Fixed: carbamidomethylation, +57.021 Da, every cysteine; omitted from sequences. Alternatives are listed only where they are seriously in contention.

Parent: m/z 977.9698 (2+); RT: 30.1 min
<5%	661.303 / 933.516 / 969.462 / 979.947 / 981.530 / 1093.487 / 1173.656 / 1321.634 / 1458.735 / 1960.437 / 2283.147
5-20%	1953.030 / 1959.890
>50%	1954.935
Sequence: TFTFHADICTLSEKER (prob. 60%)
Labelled peaks: 969.462 parent-NH3²⁺, 1093.487 b9, 1321.634 y11, 1954.935 parent

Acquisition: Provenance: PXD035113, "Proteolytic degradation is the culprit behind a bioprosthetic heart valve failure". The sample was taken from Homo sapiens. enzyme=trypsin. Mass spectrometer: maXis.